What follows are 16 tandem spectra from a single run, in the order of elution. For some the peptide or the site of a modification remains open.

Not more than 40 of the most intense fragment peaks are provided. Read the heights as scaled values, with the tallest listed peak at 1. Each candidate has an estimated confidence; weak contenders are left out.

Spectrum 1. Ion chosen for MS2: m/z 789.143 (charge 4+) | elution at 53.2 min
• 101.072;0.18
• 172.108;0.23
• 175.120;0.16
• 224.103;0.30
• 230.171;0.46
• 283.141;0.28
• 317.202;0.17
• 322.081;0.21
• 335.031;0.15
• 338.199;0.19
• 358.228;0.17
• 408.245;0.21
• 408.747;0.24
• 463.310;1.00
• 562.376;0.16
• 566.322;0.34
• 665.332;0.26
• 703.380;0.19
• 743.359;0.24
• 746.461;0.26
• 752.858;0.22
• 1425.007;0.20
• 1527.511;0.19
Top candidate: (tmt)-GAHAHSGPTSAGSSSVPSPGQPGS(ph)PSVSK(tmt) (doubtful, 35%); alternatively (tmt)-GAHAHSGPTSAGSSSVPS(ph)PGQPGSPSVSK(tmt) (doubtful, 15%); alternatively (tmt)-GAHAHS(ph)GPTSAGSSSVPSPGQPGSPSVSK(tmt) (doubtful, 10%); alternatively (tmt)-GAHAHSGPTSAGS(ph)SSVPSPGQPGSPSVSK(tmt) (doubtful, 10%)
Positional isomers that this scan does not fully resolve.
Marked peaks for the first candidate: 463.310: y2 | 230.171: cleaved tag | 566.322: b4 | 283.141: PGQ internal | 746.461: y5 | 665.332: b13-H2O++ | 408.245: y6-H3PO4++ | 322.081: PGS(ph) internal | 703.380: b5 | 101.072: imm Q | 358.228: b2 | 562.376: y3

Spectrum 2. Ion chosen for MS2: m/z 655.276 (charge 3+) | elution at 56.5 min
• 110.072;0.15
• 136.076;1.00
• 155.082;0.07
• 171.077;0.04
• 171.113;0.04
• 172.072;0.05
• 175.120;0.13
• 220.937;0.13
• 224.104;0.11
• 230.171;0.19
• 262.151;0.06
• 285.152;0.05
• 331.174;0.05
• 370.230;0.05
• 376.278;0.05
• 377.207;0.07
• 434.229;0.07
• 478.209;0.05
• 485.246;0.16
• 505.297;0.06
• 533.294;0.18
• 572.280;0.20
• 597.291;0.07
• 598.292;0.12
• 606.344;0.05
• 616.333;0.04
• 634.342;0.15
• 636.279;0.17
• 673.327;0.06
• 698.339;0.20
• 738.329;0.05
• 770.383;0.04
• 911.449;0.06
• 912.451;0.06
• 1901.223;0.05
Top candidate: (tmt)-M(ox)GYTYNGPTSAM(ox)S(ph)SR (leaning, 80%); alternatively (tmt)-M(ox)GYTYNGPTSAM(ox)SS(ph)R (doubtful, 20%)
Positional isomers that this scan does not fully resolve.
Marked peaks for the first candidate: 136.076: imm Y | 698.339: b4 | 230.171: cleaved tag | 533.294: b3-CH4SO | 636.279: y6-H3PO4 | 634.342: b4-CH4SO | 175.120: y1 | 155.082: GP internal | 434.229: b2 | 597.291: b3 | 377.207: b1 | 262.151: y2 | 912.451: b6-CH4SO isotope | 911.449: b6-CH4SO | 370.230: b2-CH4SO | 478.209: y4-H3PO4 | 172.072: NG internal | 331.174: y3-H3PO4

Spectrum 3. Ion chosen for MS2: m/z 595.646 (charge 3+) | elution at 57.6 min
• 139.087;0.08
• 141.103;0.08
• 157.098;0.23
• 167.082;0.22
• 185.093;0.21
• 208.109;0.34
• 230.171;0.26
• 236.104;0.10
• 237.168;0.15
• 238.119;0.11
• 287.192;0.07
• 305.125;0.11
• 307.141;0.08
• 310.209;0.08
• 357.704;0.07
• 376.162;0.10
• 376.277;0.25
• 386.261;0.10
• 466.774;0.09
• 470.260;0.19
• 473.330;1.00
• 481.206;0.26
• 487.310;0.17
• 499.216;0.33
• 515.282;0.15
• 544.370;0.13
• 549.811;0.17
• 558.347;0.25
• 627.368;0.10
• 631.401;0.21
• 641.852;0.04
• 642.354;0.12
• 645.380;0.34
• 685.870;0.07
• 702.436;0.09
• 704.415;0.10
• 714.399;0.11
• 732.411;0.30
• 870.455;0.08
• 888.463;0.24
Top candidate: (tmt)-GVTASSSS(ph)PASAPK(tmt) (leaning, 80%); alternatively (tmt)-GVTASSS(ph)SPASAPK(tmt) (doubtful, 15%); alternatively (tmt)-GVTASS(ph)SSPASAPK(tmt) (doubtful, 5%)
Positional isomers that this scan does not fully resolve.
Marked peaks for the first candidate: 473.330: y2 | 645.380: b5 | 732.411: b6 | 230.171: cleaved tag | 558.347: b4 | 376.277: y1 | 888.463: b8-H3PO4 | 631.401: y4 | 487.310: b3 | 237.168: y2++ | 544.370: y3 | 714.399: b6-H2O | 627.368: b5-H2O | 386.261: b2 | 704.415: a6 | 702.436: y5 | 287.192: b1

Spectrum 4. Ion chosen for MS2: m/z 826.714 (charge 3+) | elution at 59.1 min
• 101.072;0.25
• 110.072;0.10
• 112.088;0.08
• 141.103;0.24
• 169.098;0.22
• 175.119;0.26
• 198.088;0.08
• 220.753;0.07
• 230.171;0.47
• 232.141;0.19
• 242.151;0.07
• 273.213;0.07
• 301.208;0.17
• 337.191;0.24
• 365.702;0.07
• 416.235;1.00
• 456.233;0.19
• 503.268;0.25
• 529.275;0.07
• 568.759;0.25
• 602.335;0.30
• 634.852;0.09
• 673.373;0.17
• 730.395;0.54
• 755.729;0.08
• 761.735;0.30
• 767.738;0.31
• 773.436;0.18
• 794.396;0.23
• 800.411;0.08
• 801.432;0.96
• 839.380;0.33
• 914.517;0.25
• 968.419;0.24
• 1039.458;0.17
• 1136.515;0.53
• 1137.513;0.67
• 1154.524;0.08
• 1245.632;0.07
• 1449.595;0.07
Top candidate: (tmt)-ADSVAGAIQSDPAEGS(ph)QESHGR (fairly confident, 95%)
Formula: C94[13C]4H158N30[15N]O42P
Matched intensity: 82%
Backbone bonds with an ion: 11 of 21
Marked peaks: 416.235: b2 | 801.432: b7 | 1137.513: y11-H3PO4 isotope | 730.395: b6 | 1136.515: y11-H3PO4 | 230.171: cleaved tag | 839.380: y8-H3PO4 | 602.335: b4 | 175.119: y1 | 914.517: b8 | 101.072: imm Q | 503.268: b3 | 568.759: y11-H3PO4++ | 141.103: PA-CO internal | 968.419: y9-H3PO4 | 169.098: PA internal | 456.233: y4 | 232.141: y2 | 773.436: a7 | 673.373: b5 | 301.208: b1 | 1039.458: y10-H3PO4 | 110.072: imm H | 112.088: imm R-NH3 | 273.213: a1 | 242.151: IQ internal

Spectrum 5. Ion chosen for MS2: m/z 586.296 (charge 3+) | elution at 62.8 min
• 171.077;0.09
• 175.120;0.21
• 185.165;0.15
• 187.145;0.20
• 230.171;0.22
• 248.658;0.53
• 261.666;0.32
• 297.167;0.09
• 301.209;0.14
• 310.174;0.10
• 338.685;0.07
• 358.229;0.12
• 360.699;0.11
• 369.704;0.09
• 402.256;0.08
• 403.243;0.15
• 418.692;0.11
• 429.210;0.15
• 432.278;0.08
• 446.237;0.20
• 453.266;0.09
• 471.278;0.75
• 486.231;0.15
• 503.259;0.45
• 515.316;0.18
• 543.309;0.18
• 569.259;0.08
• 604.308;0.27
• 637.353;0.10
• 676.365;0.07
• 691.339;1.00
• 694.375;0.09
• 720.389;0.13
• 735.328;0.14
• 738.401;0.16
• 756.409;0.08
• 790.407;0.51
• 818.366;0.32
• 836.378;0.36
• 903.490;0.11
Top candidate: (tmt)-ATS(ph)PSTLVSTGPSSR (confident, 98%)
Formula: C67[13C]4H123N19[15N]O29P
Matched intensity: 58%
Backbone bonds with an ion: 10 of 14
Marked peaks: 691.339: y7 | 471.278: b3-H3PO4 | 790.407: y8 | 503.259: y5 | 836.378: b6-H2O | 604.308: y6 | 230.171: cleaved tag | 175.120: y1 | 446.237: y4 | 429.210: y4-NH3 | 486.231: y5-NH3 | 735.328: b5-H2O | 301.209: b1 | 903.490: y9 | 569.259: b3 | 756.409: b6-H3PO4 | 402.256: b2

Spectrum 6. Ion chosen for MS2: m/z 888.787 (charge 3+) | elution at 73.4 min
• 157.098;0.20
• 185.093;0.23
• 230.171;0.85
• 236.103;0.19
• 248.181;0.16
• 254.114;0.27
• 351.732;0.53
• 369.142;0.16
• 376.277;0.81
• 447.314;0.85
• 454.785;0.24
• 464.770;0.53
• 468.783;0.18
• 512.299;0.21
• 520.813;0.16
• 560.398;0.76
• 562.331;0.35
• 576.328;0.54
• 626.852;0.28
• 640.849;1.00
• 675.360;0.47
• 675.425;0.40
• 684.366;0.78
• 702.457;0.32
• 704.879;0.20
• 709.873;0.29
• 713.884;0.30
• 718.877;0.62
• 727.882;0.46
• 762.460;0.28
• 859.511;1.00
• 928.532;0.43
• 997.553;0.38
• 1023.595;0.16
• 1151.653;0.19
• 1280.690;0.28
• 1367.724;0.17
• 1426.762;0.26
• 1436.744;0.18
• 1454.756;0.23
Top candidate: (tmt)-K(tmt)DSFSQESSPSS(ph)PSDLAK(tmt) (fairly confident, 95%)
Formula: C103[13C]12H186N24[15N]3O42P
Matched intensity: 81%
Backbone bonds with an ion: 13 of 17
Marked peaks: 859.511: y6 | 640.849: b7++ | 447.314: y2 | 230.171: cleaved tag | 376.277: y1 | 684.366: b8++ | 560.398: y3 | 718.877: b9-H2O++ | 576.328: b6++ | 464.770: y7-H3PO4++ | 351.732: b2++ | 675.360: b8-H2O++ | 727.882: b9++ | 928.532: y7-H3PO4 | 675.425: y4 | 702.457: b2 | 1280.690: b7 | 762.460: y5 | 1426.762: a9 | 1454.756: b9 | 185.093: SP internal | 512.299: b5++ | 157.098: SP-CO internal | 1151.653: b6 | 468.783: b4++ | 1436.744: b9-H2O | 1367.724: b8 | 1023.595: b5

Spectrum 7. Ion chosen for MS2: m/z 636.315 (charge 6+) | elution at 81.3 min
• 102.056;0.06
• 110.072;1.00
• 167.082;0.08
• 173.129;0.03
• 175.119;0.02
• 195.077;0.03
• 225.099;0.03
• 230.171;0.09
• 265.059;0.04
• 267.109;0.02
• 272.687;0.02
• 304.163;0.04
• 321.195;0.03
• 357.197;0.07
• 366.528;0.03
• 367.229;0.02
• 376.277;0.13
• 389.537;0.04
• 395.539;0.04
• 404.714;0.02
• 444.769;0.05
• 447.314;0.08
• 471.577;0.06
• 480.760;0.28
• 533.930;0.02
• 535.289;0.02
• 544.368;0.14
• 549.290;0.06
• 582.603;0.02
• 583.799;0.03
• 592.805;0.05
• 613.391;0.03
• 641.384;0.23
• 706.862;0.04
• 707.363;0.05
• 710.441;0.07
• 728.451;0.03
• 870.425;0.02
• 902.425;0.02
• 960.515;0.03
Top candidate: (tmt)-RPFTNDHSLDEGM(ox)GLVHSNTATEHIPS(ph)PAK(tmt) (leaning, 75%); alternatively (tmt)-RPFTNDHSLDEGM(ox)GLVHS(ph)NTATEHIPSPAK(tmt) (doubtful, 5%)
Positional isomers that this scan does not fully resolve.
Marked peaks for the first candidate: 110.072: imm H | 480.760: b6++ | 544.368: y3 | 376.277: y1 | 230.171: cleaved tag | 447.314: y2 | 710.441: y5-H3PO4 | 549.290: b7++ | 471.577: b10+++ | 102.056: imm E | 707.363: b10++ isotope | 592.805: b8++ | 265.059: PS(ph) internal | 706.862: b10++ | 395.539: b8+++ | 583.799: b8-H2O++ | 613.391: y4-H3PO4 | 960.515: b6 | 225.099: HS internal | 366.528: b7+++ | 272.687: y3++ | 267.109: EH internal | 404.714: y5++

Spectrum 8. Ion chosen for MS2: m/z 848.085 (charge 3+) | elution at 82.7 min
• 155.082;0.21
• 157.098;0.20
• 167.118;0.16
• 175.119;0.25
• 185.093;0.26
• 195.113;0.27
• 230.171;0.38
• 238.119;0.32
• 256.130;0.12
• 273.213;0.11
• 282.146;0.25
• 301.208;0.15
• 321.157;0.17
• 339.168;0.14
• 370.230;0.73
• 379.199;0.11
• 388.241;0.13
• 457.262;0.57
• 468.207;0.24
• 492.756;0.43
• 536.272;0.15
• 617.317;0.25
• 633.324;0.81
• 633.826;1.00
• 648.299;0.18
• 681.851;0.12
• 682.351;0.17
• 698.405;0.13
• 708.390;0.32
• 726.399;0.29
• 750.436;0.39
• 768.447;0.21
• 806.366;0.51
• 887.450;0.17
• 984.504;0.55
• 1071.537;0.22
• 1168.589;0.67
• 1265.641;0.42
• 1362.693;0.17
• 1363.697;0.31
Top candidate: (tmt)-AS(ph)PTGTPGTTPPPSPGGGVGGAAWR (fairly confident, 90%)
Formula: C105[13C]4H170N30[15N]O37P
Matched intensity: 82%
Backbone bonds with an ion: 10 of 24
Marked peaks: 633.826: y14++ isotope | 633.324: y14++ | 370.230: b2-H3PO4 | 1168.589: y13 | 984.504: y11 | 806.366: b6-H2O | 492.756: y11++ | 1265.641: y14 | 230.171: cleaved tag | 238.119: PTG-H2O internal | 726.399: b6-H3PO4 | 195.113: PP internal | 185.093: PS internal | 175.119: y1 | 282.146: PPS internal | 617.317: y6 | 468.207: b2 | 1071.537: y12 | 155.082: PG internal | 157.098: GV internal | 648.299: b4-H2O | 887.450: y10 | 1362.693: y15 | 682.351: y15++ isotope | 167.118: PP-CO internal | 301.208: b1 | 536.272: y12++ | 339.168: PSPG internal | 256.130: PTG internal | 681.851: y15++ | 273.213: a1 | 379.199: PPPS internal

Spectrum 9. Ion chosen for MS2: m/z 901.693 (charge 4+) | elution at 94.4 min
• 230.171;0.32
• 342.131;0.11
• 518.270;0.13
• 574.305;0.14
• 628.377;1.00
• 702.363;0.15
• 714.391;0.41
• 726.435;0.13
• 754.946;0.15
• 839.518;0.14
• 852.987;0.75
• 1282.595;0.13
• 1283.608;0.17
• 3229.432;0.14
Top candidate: (tmt)-QSEQPVK(tmt)PVGPVM(ox)DDAAPEDSAS(ph)PVSQQR (leaning, 75%); alternatively (tmt)-QSEQPVK(tmt)PVGPVM(ox)DDAAPEDS(ph)ASPVSQQR (doubtful, 15%)
Positional isomers that this scan does not fully resolve.
Marked peaks for the first candidate: 628.377: b7++ | 714.391: y6 | 230.171: cleaved tag | 1283.608: y12-H3PO4 isotope | 754.946: b10++ | 702.363: b4 | 574.305: b3 | 518.270: y4 | 726.435: b9++ | 1282.595: y12-H3PO4 | 342.131: PED internal

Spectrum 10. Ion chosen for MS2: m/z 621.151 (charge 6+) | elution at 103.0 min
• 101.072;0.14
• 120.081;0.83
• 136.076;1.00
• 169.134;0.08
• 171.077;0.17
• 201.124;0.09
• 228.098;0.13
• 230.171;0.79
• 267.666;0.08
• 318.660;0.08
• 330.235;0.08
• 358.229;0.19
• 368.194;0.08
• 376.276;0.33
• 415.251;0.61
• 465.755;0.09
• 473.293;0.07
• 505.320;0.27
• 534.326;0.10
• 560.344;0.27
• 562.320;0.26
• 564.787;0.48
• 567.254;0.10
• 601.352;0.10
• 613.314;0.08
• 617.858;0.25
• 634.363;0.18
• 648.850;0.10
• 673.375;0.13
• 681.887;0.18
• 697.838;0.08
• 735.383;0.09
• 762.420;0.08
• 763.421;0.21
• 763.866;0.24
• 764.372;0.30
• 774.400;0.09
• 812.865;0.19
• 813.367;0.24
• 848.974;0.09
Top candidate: (tmt)-QGFPDRES(ph)PVSDLTSTGLYQDK(tmt)QEEK(tmt) (confident, 99%)
Formula: C150[13C]12H257N37[15N]3O57P
Matched intensity: 81%
Backbone bonds with an ion: 14 of 25
Marked peaks: 136.076: imm Y | 120.081: imm F | 230.171: cleaved tag | 415.251: b2 | 564.787: b8-H3PO4++ | 376.276: y1 | 560.344: y5++ | 505.320: y2 | 562.320: b3 | 617.858: y6++ | 813.367: b12++ isotope | 763.421: y8++ | 812.865: b12++ | 358.229: b1 | 681.887: y7++ | 634.363: y3 | 101.072: imm Q | 673.375: y7-NH3++ | 534.326: a3 | 601.352: QDK(tmt) internal | 465.755: b6++ | 774.400: b5 | 613.314: b9-H3PO4++ | 762.420: y4 | 330.235: a1 | 473.293: DK(tmt) internal

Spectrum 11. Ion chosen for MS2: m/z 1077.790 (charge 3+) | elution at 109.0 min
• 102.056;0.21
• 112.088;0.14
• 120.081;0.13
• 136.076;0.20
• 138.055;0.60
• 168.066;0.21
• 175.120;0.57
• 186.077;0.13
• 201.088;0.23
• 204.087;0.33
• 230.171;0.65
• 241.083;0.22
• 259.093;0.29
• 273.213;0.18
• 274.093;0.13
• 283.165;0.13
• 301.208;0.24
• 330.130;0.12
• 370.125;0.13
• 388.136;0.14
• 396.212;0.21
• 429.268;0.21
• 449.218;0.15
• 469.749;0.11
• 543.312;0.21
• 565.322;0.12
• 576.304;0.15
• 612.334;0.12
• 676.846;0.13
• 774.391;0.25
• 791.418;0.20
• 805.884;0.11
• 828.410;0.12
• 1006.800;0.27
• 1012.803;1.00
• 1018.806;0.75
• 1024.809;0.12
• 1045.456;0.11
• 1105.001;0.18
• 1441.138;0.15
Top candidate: (tmt)-AQNS(ph)TDS(ph)AAEEEEEAEAAAFPEAYRR (leaning, 65%); alternatively (tmt)-AQNST(ph)DS(ph)AAEEEEEAEAAAFPEAYRR (doubtful, 20%)
Positional isomers that this scan does not fully resolve.
Marked peaks for the first candidate: 230.171: cleaved tag | 175.120: y1 | 774.391: y6-NH3 | 301.208: b1 | 396.212: y6++ | 102.056: imm E | 543.312: b3 | 429.268: b2 | 791.418: y6 | 136.076: imm Y | 273.213: a1 | 576.304: y10++ | 112.088: imm R-NH3 | 388.136: EEE internal | 370.125: EEE-H2O internal | 120.081: imm F | 283.165: y4++ | 828.410: b6-H3PO4 | 330.130: AEE internal | 565.322: y4 | 612.334: b4-H3PO4 | 469.749: y7++

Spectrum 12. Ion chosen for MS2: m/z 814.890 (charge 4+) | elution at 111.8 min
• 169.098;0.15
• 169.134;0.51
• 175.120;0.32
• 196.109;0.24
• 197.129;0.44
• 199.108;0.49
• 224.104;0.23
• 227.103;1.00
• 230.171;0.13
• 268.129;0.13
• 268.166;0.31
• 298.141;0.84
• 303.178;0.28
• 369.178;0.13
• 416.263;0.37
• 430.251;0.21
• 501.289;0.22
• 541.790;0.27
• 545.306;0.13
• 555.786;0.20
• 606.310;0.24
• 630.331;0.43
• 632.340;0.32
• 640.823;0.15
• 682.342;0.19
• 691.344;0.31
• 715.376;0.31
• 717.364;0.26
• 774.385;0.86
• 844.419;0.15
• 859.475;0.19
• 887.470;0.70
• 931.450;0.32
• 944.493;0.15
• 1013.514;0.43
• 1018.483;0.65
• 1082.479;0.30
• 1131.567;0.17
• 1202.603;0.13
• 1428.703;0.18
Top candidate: (tmt)-AEAESGLGS(ph)PTSTPVAPEALSSEM(ox)SELGAR (fairly confident, 90%)
Formula: C129[13C]4H220N34[15N]O55PS
Matched intensity: 65%
Backbone bonds with an ion: 13 of 29
Marked peaks: 774.385: b6 | 298.141: APE internal | 887.470: b7 | 1018.483: y10-CH4SO | 630.331: b4 | 1013.514: b9-H3PO4 | 416.263: y4 | 175.120: y1 | 931.450: y9-CH4SO | 632.340: y6 | 715.376: y7-CH4SO | 268.166: PVA internal | 1082.479: y10 | 303.178: y3 | 717.364: b5 | 501.289: b3 | 430.251: b2 | 859.475: a7 | 1428.703: y14-CH4SO | 1131.567: y11-CH4SO | 844.419: y8-CH4SO | 944.493: b8 | 230.171: cleaved tag | 1202.603: y12-CH4SO | 369.178: APEA internal | 545.306: y5

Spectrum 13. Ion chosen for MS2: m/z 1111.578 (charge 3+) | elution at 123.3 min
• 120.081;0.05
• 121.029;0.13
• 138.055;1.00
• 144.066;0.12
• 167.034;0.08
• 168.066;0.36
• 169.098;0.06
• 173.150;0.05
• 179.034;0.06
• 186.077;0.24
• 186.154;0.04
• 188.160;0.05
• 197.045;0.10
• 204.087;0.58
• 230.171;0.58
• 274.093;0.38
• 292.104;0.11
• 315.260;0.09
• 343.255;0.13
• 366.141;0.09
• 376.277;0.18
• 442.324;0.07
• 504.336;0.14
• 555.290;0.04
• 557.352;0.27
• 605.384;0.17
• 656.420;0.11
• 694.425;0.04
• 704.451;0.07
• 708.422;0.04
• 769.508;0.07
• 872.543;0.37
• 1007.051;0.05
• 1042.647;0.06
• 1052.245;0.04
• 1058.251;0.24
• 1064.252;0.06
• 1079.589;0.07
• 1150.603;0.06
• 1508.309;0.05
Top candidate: (tmt)-LVDVIC(cam)EK(tmt)M(ox)SESLDT(ph)ADPAVTGAK(tmt) (doubtful, 30%); alternatively (tmt)-LVDVIC(cam)EK(tmt)M(ox)SES(ph)LDTADPAVTGAK(tmt) (doubtful, 30%); alternatively (tmt)-LVDVIC(cam)EK(tmt)M(ox)S(ph)ESLDTADPAVTGAK(tmt) (doubtful, 30%)
Positional isomers that this scan does not fully resolve.
Marked peaks for the first candidate: 230.171: cleaved tag | 872.543: y7 | 557.352: b3 | 376.277: y1 | 605.384: y4 | 504.336: y3 | 343.255: b1 | 656.420: b4 | 315.260: a1 | 769.508: b5 | 704.451: y5 | 442.324: b2 | 708.422: b8++

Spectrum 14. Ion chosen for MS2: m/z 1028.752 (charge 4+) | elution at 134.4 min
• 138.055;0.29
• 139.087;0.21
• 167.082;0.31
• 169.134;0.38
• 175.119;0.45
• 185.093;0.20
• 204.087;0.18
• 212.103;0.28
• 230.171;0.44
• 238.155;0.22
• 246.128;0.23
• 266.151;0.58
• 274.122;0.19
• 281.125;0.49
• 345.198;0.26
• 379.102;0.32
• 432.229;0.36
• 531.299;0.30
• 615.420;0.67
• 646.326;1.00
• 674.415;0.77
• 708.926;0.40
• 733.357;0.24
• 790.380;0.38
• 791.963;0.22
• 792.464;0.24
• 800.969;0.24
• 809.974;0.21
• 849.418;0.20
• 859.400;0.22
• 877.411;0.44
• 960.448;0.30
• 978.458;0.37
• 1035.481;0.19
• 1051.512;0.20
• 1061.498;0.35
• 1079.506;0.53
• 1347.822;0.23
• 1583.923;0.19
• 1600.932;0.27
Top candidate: (tmt)-DSVDSGSTTPNS(ph)PVSESALC(cam)IPSS(ph)PK(tmt)YDTLIIR (tentative, 55%); alternatively (tmt)-DSVDSGSTTPNSPVSES(ph)ALC(cam)IPSS(ph)PK(tmt)YDTLIIR (doubtful, 15%); alternatively (tmt)-DSVDSGSTTPNSPVS(ph)ESALC(cam)IPSS(ph)PK(tmt)YDTLIIR (doubtful, 15%)
Positional isomers that this scan does not fully resolve.
Marked peaks for the first candidate: 646.326: b4 | 674.415: y9++ | 615.420: y5 | 1079.506: b9 | 175.119: y1 | 877.411: b7 | 230.171: cleaved tag | 708.926: y10-H3PO4++ | 790.380: b6 | 978.458: b8 | 432.229: b2 | 1061.498: b9-H2O | 379.102: PNS(ph) internal | 167.082: PS-H2O internal | 531.299: b3 | 960.448: b8-H2O | 212.103: PN internal | 1600.932: y12-H3PO4 | 345.198: b1 | 800.969: y12-H3PO4++ | 733.357: b5 | 1347.822: y9 | 246.128: LC(cam)-CO internal | 859.400: b7-H2O | 1051.512: a9 | 185.093: PS internal | 849.418: a7 | 274.122: LC(cam) internal

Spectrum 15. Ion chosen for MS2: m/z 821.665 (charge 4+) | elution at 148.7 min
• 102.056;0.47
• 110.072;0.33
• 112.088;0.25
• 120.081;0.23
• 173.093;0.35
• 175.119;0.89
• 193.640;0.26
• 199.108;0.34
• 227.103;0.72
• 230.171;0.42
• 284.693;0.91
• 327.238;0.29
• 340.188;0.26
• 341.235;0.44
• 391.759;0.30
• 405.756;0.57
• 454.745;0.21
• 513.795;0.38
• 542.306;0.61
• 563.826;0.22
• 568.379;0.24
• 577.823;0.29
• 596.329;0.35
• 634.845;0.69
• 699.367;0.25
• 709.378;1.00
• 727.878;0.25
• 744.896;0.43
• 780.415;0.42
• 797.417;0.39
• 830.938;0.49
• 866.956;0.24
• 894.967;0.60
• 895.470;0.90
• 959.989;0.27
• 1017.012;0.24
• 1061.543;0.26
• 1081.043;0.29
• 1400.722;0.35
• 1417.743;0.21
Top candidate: (tmt)-RLS(ph)LESEGANEGATAAPELSALEEAFRR (confident, 99%)
Formula: C133[13C]4H225N39[15N]O51P
Matched intensity: 84%
Backbone bonds with an ion: 9 of 27
Marked peaks: 709.378: y12++ | 284.693: b3-H3PO4++ | 895.470: y17++ isotope | 175.119: y1 | 227.103: PE internal | 634.845: b10-H3PO4++ | 542.306: b8-H3PO4++ | 894.967: y17++ | 405.756: b5-H3PO4++ | 830.938: y15++ | 102.056: imm E | 341.235: b4-H3PO4++ | 744.896: y13++ | 230.171: cleaved tag | 780.415: y14++ | 513.795: b7-H3PO4++ | 596.329: y10++ | 1400.722: y12-NH3 | 173.093: AT internal | 199.108: PE-CO internal | 577.823: b9-H3PO4++ | 193.640: b1++ | 340.188: PEL internal | 1061.543: y9-NH3 | 699.367: b11-H3PO4++ | 727.878: b12-H3PO4++ | 112.088: imm R-NH3 | 568.379: b3-H3PO4 | 120.081: imm F | 1417.743: y12 | 454.745: b5++

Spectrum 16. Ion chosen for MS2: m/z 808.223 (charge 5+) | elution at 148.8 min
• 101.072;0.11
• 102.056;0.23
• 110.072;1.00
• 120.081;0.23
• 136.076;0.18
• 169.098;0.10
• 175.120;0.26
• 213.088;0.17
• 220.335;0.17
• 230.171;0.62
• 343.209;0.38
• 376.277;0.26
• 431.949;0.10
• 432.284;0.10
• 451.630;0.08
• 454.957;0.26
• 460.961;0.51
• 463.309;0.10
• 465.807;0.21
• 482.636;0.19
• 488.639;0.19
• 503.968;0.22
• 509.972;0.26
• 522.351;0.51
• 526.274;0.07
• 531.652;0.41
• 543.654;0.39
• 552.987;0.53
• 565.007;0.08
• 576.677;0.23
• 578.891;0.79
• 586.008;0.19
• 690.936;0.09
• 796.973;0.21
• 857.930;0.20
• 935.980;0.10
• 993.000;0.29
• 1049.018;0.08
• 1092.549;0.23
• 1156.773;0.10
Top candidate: (tmt)-K(tmt)LETLLHSM(ox)EVAQNGVAK(tmt)EEGTGESAGGS(ph)PAR (fairly confident, 85%)
Formula: C159[13C]12H286N44[15N]3O60PS
Matched intensity: 67%
Backbone bonds with an ion: 10 of 31
Marked peaks: 110.072: imm H | 578.891: b6++ | 230.171: cleaved tag | 552.987: b10+++ | 460.961: b8+++ | 522.351: b5++ | 343.209: y3 | 993.000: y19-H3PO4++ | 509.972: b9+++ | 175.120: y1 | 1092.549: y21-H3PO4++ | 102.056: imm E | 465.807: b4++ | 857.930: y16-H3PO4++ | 586.008: b11+++ | 101.072: imm Q | 1156.773: b6 | 169.098: PA internal | 935.980: y18-H3PO4++ | 432.284: b7+++ isotope | 431.949: b7+++ | 690.936: b8++ | 526.274: y6-H3PO4

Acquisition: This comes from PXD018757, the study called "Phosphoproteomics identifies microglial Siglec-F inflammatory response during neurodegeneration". Sample origin: Mus musculus. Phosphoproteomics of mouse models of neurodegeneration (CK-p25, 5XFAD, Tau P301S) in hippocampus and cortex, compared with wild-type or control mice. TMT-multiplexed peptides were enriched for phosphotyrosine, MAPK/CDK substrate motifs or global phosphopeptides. Sample conditions: method: TMT labelled, phosphopeptide enrichment, LC-MS/MS. For digestion, trypsin was used. Peptide fragmentation: HCD.